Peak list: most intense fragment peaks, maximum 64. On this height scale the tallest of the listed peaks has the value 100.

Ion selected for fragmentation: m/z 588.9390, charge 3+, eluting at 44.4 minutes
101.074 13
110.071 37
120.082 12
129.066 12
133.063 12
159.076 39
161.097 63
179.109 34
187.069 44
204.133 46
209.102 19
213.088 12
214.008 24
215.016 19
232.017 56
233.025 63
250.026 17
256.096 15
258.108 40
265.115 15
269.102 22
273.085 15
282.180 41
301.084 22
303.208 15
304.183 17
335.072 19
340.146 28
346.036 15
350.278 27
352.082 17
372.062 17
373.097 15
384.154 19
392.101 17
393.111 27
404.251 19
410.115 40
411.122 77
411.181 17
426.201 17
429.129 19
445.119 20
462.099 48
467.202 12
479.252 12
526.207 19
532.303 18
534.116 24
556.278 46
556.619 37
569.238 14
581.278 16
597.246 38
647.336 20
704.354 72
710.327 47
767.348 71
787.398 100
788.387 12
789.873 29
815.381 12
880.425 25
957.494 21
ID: DAAMHALGLT(+79.97)GDQTVGK
Est. probability: 99%
Modified residues: phosphorylation on T10
Calculated mass: 1763.7914 Da
Error: +2.2 ppm
Intensity explained: 44%
Bonds covered: 13 of 16
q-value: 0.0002
Measured neutral mass: 1763.795 Da
Order not shown by the fragments: D1-A2, M4-H5, G16-K17
Interpreted peaks: 204.133: y2; 303.208: y3; 404.251: y4; 532.303: y5; 647.336: y6; 704.354: y7; 789.873: y15++; 187.069: b2; 258.108: b3; 526.207: b5; 597.246: b6; 710.327: b7; 767.348: b8; 880.425: b9; 787.398: y8-H3PO4; 957.494: y10-H3PO4; 479.252: y10-H3PO4++; 159.076: a2; 556.278: p-H3PO4+++; 209.102: int. HA; 411.181: int. AAMH; 110.071: immonium H

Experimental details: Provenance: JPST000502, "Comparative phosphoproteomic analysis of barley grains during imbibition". Conditions of this sample: organism: Hordeum vulgare; strain: Golden Promise; material: embryo; extract: phosphopeptide enrichment (HAMMOC, titania). Digestion protease: trypsin. Source instrument: TripleTOF 5600.